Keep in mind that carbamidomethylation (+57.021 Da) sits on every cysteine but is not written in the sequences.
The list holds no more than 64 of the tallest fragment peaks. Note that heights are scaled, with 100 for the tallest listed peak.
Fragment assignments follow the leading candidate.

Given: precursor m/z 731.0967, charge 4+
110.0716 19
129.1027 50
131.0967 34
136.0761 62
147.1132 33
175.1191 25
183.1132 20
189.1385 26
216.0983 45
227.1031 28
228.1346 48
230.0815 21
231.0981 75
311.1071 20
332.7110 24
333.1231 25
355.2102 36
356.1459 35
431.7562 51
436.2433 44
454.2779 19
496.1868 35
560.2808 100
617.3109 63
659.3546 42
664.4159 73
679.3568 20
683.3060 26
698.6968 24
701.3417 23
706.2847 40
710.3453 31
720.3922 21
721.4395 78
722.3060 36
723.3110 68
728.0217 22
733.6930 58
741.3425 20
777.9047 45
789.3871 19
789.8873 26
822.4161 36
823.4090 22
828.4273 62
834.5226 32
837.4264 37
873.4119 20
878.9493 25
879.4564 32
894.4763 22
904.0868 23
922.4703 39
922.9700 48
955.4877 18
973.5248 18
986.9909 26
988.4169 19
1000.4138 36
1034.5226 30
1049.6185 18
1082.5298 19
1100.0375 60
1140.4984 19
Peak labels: 147.11 = y1 +K, 355.21 = y3 +HA, 454.28 = y4 +V, 664.42 = y6 +PI, 332.71 = y6²⁺, 721.44 = y7 +G, 834.52 = y8 +L, 1049.62 = y10 +SQ, 720.39 = y13²⁺ +M(ox)DK, 777.90 = y14²⁺ +D, 828.43 = y15²⁺ +T, 878.95 = y16²⁺ +T, 922.47 = y17²⁺ +S, 986.99 = y18²⁺ +E, 701.34 = y19³⁺ +E, 1100.04 = y20²⁺ +P, 733.69 = y20³⁺, 228.13 = b3 +GAV, 723.31 = b7, 129.10 = y1-H2O, 706.28 = b7-NH3, 216.10 = internal-SQ, 227.10 = internal-PE, 311.11 = internal-YM(ox), 333.12 = internal-M(ox)NA, 356.15 = internal-PEE, 496.19 = internal-YM(ox)NA, 110.07 = imm H, 136.08 = imm Y, 879.46 = y16²⁺ isotope, 922.97 = y17²⁺ isotope
Best hit: GAVYM(ox)NAPEESTTDM(ox)DKSQLGPIVHAK 99%
Elemental formula: C123H197N33O45S2
Explained intensity: 54%
From protein: Polyadenylation and cleavage factor homolog 4 (PCFS4, Q0WPF2)
Protein's organism: Arabidopsis thaliana

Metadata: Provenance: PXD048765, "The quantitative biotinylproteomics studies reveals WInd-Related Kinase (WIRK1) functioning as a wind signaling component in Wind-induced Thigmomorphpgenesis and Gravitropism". This one is from Arabidopsis thaliana. Recorded for this sample: material: aerial parts; treatment: wind 4 m/s for 5 min; genotype: MKK1-TurboID transgenic. Acquisition instrument: Orbitrap Fusion Lumos.